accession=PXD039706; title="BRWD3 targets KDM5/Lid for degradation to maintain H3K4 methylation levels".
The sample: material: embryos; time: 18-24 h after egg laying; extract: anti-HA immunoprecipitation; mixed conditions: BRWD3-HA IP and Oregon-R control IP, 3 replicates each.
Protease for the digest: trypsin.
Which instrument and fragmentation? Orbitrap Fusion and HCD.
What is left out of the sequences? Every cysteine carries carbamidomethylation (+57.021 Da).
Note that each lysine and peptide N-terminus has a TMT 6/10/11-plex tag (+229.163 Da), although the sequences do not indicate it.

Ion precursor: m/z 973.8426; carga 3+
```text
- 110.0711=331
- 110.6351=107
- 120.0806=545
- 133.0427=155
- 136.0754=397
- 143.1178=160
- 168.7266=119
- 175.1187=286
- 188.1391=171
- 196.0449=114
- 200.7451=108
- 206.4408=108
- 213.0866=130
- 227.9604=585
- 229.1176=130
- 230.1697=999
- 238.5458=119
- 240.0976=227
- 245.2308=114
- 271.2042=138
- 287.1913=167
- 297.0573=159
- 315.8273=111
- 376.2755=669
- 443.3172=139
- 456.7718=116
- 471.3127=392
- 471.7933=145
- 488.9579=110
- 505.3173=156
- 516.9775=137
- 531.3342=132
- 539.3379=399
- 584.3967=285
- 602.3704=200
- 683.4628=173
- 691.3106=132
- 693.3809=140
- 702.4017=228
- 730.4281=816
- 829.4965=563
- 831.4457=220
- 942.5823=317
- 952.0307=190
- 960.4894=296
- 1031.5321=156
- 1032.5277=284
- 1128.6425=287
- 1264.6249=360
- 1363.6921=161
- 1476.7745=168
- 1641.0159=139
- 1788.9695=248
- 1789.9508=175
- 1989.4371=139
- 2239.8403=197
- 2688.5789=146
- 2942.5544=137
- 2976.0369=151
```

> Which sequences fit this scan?
SLTAQVLADQQQFTQAEEYYK
Confidence in the match: very strong, 99%

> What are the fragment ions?
y1 = 376.28, y2 = 539.34, y3 = 702.40, y4 = 831.45, y5 = 960.49, y6 = 1031.53, b3 = 531.33, b4 = 602.37, b5 = 730.43, b6 = 829.50, b7 = 942.58, b9 = 1128.64, imm. F = 120.08, imm. Y = 136.08, tag ion = 230.17

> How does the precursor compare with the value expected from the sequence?
With a calculated m/z of 973.8429, the error comes to -0.3 ppm.

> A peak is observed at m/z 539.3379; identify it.
The identity of the m/z 539.3379 peak is y2: the last 2 residues (YK), charge 1+.

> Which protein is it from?
RE66761p (Tom70, Q8MT29), residues 447 to 467.

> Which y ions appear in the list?
y1, y2, y3, y4, y5 and y6.